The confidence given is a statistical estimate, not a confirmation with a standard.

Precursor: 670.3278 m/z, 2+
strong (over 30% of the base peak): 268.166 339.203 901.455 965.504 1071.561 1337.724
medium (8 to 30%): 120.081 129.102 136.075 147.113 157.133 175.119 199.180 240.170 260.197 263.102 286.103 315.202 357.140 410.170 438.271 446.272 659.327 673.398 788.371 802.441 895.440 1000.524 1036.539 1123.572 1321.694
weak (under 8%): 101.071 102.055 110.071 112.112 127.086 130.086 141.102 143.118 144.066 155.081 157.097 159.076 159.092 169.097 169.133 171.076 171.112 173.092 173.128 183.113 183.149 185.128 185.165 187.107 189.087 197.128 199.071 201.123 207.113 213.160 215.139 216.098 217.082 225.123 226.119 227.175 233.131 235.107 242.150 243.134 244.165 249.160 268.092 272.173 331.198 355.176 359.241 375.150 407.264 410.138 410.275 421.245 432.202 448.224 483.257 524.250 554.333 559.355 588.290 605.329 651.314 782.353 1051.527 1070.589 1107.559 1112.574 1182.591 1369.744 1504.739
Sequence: DTSAYENLSALR (prob. 99%)
Modified residues: none; Chemical formula: C56H90N16O22; Calculated mass: 1338.6416 Da; Explained intensity: 22%; Bonds covered: 9 of 11; Order taken from the database: D1-T2, A10-L11
Fragment annotation: Imm-E at 102.055; Imm-Y at 136.075; y_1 at 175.119; a_2 at 189.087; b_2-H2O at 199.071; b_2 at 217.082; b_3-H2O at 286.103; b_4-H2O at 357.140; y_3 at 359.241; b_4 at 375.150; y_4 at 446.272; y_8²⁺ at 483.257; y_5 at 559.355; y_6 at 673.398; y_7 at 802.441; y_8 at 965.504; y_9 at 1036.539; y_10 at 1123.572

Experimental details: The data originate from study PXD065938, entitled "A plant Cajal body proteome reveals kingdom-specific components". Source species: Nicotiana benthamiana. Sample conditions: material: leaf nuclear fractions and isolated Cajal bodies; extract: fluorescence-activated sorted nuclei and particles, crosslink reversed; method: label-free, Orbitrap Exploris 480, top20 HCD; pooled peak list. Enzymatic digestion was performed using trypsin. Fragment m/z values are singly charged equivalents where a charge could be assigned, and as recorded otherwise.